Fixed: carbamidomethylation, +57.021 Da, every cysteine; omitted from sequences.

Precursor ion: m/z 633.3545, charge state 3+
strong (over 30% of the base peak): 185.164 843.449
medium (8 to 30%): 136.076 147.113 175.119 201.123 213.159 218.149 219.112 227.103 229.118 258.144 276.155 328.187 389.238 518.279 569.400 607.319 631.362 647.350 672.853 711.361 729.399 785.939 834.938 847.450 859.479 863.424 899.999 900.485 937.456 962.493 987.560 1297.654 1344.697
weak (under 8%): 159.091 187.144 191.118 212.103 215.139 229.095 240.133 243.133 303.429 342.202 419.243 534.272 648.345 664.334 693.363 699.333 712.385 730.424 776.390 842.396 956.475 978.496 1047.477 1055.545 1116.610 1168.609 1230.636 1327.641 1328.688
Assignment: VIDLINNEKEVLEIEK (99%)
Modifications: none
Bond coverage: 15 of 15
Protein match: Lon protease (lon, A0ABM5LZH6)
Position in protein: 194-209
Protein's organism: Bacillus atrophaeus
Stretches of unproven order: none
Fragment ions: [(147.113, "y1"), (185.164, "a2"), (201.123, "int. ID-CO"), (213.159, "b2"), (215.139, "int. LE-CO"), (229.095, "int. NN"), (229.118, "int. ID"), (243.133, "int. LE"), (258.144, "y2-H2O"), (276.155, "y2"), (328.187, "b3"), (342.202, "int. IDL"), (389.238, "y3"), (518.279, "y4"), (607.319, "y10-NH3++"), (631.362, "y5"), (664.334, "y11-NH3++"), (672.853, "y11++"), (729.399, "y12++"), (730.424, "y6"), (785.939, "y13++"), (834.938, "y14-NH3++"), (843.449, "y14++"), (859.479, "y7"), (899.999, "y15++"), (987.560, "y8"), (1116.610, "y9"), (1168.609, "b10"), (1230.636, "y10"), (1344.697, "y11")]

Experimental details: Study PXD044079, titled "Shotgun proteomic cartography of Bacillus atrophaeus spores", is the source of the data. Organism(s): Bacillus atrophaeus ATCC 9372. Conditions of this sample: strain: ATCC 9372; material: spores; extract: SDS-PAGE single band, trypsin digest. The proteins had been digested by trypsin. The mass spectrometer used for acquisition was Q Exactive HF.